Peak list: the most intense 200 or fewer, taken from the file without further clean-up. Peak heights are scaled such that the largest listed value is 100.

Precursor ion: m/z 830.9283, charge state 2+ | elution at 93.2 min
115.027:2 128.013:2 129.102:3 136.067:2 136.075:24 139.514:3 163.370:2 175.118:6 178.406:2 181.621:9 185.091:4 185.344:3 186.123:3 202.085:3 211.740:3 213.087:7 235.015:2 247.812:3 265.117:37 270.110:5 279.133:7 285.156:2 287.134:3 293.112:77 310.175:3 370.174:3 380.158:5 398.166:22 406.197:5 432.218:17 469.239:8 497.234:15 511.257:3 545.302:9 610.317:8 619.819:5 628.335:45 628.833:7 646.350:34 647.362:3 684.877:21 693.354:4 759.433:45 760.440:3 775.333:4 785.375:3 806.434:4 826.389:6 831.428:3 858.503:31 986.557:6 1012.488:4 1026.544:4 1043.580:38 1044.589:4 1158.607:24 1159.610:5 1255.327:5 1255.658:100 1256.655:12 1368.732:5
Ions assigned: 175.118 is y(1), 432.218 is y(4), 545.302 is y(5), 646.350 is y(6), 759.433 is y(7), 858.503 is y(8), 986.557 is y(9), 1043.580 is y(10), 1158.607 is y(11), 1255.658 is y(12), 628.335 is y(12)^2+, 1368.732 is y(13), 684.877 is y(13)^2+, 293.112 is b(2), 406.197 is b(3), 287.134 is y(2)-NH3, 619.819 is y(12)-NH3^2+, 265.117 is a(2), 185.091 is internal-PD-CO, 213.087 is internal-PD, 285.156 is internal-GQV, 398.166 is internal-PDGQ, 497.234 is internal-PDGQV, 610.317 is internal-PDGQVI, 136.075 is immonium Y, 628.833 is y(12)^2+ iso1, 760.440 is y(7) iso1, 1044.589 is y(10) iso1, 1159.610 is y(11) iso1, 1256.655 is y(12) iso1
Peptide call: YELPDGQVITIGAER
Estimated confidence: firm, 99%
PTMs: none
Mass error: -2.9 ppm
Share of listed intensity explained: 84%
Bonds covered: 11 of 14
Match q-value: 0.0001
Termini: one end was not made by the enzyme

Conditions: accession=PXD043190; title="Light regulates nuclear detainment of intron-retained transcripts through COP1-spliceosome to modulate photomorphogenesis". The origin of the sample is Arabidopsis thaliana. Experimental condition: genotype: DCS1 overexpression (YFP tag); treatment: immunoprecipitation bait DCS1 (YFP tag). Peptides were generated by digestion with trypsin. Acquisition details: instrument Orbitrap Fusion, fragmentation HCD.